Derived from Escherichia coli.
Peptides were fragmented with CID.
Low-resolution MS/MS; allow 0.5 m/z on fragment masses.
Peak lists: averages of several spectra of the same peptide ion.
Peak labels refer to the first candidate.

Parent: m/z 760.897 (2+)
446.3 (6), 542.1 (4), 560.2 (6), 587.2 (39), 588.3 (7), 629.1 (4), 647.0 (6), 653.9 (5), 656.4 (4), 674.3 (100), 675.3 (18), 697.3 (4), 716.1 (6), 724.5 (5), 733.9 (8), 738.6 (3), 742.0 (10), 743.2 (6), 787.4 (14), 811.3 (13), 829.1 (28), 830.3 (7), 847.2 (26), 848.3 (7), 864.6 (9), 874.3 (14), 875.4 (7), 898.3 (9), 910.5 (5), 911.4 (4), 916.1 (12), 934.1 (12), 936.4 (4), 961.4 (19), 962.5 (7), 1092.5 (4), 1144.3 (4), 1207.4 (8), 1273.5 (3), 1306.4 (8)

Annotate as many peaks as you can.
y6 at 674.3, y5 at 587.2, b8-H2O at 829.1, b8 at 847.2, y9 at 961.4, y6 M+1 at 675.3, y7 at 787.4, y8 at 874.3, b9 at 934.1, b9-H2O at 916.1, y12 at 1306.4, y11 at 1207.4, y5 M+1 at 588.3, b8 M+1 at 848.3, y8 M+1 at 875.4, y9 M+1 at 962.5, b6 at 647.0, b5 at 560.2, b7-H2O at 716.1, y12(2+) at 653.9, b5-H2O at 542.1, y10 at 1092.5, b11 at 1144.3, b6-H2O at 629.1, b12 at 1273.5

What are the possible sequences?
TIVDMSSISPIETK (confident, 99%)